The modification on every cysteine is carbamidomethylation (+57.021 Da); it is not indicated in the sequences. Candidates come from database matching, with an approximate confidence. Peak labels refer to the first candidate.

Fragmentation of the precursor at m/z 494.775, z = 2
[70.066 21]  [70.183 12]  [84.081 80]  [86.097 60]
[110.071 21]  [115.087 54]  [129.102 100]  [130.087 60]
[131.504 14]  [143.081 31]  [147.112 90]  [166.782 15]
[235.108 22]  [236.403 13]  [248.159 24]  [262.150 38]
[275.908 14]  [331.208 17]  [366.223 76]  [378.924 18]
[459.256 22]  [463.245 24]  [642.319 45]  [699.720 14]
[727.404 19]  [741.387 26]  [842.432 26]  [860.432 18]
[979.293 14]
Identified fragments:
147.112 y1 +K
248.159 y2 +T
366.223 y6 2+
459.256 y8 2+ +AD
143.081 b2 +AA
642.319 b6
741.387 b7 +V
842.432 b8 +T
129.102 y1-H2O
130.087 y1-NH3
115.087 a2
84.081 imm(K-NH3)
86.097 imm(L/I)
Best match: AADIRDVTK
Confidence: very strong
Backbone bonds with an ion: 6 of 8
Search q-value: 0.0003
Protein's organism: Bacillus atrophaeus
Observed mass: 987.535 Da

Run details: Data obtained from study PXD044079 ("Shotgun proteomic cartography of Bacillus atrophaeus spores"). Biological source: Bacillus atrophaeus ATCC 9372. Sample conditions: strain: ATCC 9372; material: spores; extract: SDS-PAGE single band, trypsin digest. Digestion protease: trypsin. Instrument for these spectra: Q Exactive HF.